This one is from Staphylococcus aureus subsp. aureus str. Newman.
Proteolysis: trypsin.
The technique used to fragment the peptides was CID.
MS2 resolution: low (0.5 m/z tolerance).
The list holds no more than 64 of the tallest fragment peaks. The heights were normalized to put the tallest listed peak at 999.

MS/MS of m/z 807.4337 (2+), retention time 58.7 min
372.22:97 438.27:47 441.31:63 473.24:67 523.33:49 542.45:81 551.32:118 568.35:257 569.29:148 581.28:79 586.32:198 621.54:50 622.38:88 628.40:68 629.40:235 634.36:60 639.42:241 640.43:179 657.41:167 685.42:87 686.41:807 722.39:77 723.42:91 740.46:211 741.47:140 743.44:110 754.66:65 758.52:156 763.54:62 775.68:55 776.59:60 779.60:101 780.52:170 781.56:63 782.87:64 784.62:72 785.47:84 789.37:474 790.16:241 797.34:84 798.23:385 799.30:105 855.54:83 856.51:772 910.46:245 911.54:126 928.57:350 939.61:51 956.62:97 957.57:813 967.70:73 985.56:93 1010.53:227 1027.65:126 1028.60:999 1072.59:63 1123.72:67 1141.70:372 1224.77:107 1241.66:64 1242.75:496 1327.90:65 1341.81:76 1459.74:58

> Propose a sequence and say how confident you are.
TGNVTLATGIGSTTANK(+8.01)
Confidence: 99%
Other contenders: none

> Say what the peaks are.
b4	372.22
y4	441.31
b5	473.24
y5	542.45
b6-H2O	568.35
b6	586.32
y6	629.40
b7-H2O	639.42
b7	657.41
y7	686.41
b8-H2O	740.46
b8	758.52
prec-H2O(2+)	798.23
y9	856.51
b10-H2O	910.46
b10	928.57
y10-H2O	939.61
y10	957.57
b11-H2O	967.70
b11	985.56
y11-H2O	1010.53
y11	1028.60
b12	1072.59
y12-H2O	1123.72
y12	1141.70
y13-H2O	1224.77
y13	1242.75
y14	1341.81
b16	1459.74

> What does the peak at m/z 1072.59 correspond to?
m/z: 1072.59 | Ion: b12 | Description: the first 12 residues (TGNVTLATGIGS), charge 1+